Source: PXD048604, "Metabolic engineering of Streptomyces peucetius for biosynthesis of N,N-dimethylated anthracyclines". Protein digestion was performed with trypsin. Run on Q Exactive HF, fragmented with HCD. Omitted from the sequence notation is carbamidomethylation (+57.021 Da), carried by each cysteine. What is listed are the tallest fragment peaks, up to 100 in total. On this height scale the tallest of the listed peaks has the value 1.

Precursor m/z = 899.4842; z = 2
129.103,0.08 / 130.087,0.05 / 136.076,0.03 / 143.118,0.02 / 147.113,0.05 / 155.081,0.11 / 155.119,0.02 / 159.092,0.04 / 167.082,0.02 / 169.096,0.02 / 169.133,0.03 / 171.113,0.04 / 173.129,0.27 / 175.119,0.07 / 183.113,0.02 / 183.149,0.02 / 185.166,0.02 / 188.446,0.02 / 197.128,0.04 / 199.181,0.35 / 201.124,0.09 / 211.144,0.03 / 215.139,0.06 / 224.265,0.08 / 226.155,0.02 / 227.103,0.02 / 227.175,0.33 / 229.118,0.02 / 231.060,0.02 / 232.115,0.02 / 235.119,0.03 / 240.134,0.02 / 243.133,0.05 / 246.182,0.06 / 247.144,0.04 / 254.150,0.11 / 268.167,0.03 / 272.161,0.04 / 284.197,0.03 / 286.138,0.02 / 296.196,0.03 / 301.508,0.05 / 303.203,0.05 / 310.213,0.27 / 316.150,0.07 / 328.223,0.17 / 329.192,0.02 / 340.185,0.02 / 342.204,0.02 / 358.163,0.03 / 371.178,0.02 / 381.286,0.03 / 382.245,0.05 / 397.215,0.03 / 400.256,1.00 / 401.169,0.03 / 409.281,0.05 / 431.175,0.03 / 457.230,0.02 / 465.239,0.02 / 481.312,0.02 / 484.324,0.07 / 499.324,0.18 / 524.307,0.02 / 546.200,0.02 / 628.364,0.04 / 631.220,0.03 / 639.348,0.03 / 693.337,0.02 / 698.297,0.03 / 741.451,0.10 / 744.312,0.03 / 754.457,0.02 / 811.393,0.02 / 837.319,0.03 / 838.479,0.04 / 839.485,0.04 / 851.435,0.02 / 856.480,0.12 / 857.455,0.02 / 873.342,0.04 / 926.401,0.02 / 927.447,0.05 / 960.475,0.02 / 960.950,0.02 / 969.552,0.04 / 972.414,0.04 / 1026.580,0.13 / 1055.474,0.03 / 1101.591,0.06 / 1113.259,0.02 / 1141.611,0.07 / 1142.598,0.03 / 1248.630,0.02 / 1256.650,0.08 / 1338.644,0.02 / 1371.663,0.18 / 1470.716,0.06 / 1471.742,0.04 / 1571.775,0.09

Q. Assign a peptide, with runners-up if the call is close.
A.
1. ILTVDDDGLDLEVPGVK - 99%

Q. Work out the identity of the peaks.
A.
y1-H2O+: 129.103
y1-NH3+: 130.087
int GL-CO: 143.118
y1+: 147.113
int PG: 155.081
int VP-CO: 169.133
int GL: 171.113
int TV-CO: 173.129
int TV-H2O: 183.113
int VP: 197.128
a2+: 199.181
int TV: 201.124
int LT: 215.139
b2+: 227.175
int LD: 229.118
int DD: 231.060
int LE: 243.133
y2+: 246.182
int VPG: 254.150
int DGL: 286.138
y3+: 303.203
b3-H2O+: 310.213
int TVD: 316.150
b3+: 328.223
int LDL: 342.204
int DLE: 358.163
y4-H2O+: 382.245
y4+: 400.256
int DDGL: 401.169
b4-H2O+: 409.281
int TVDD: 431.175
int DLEV: 457.230
y5+: 499.324
b5-H2O+: 524.307
y6+: 628.364
y7+: 741.451
y8+: 856.480
y10+: 1026.580
y11+: 1141.611
y13+: 1371.663
y15+: 1571.775

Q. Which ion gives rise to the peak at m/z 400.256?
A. The peak at m/z 400.256 comes from y4+, that is, the last 4 residues (PGVK), charge 1+.

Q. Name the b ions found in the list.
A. b2 and b3.

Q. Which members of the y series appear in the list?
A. y1, y2, y3, y4, y5, y6, y7, y8, y10, y11, y13 and y15.

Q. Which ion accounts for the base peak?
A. m/z 400.256 is due to y4+, that is, the last 4 residues (PGVK), charge 1+.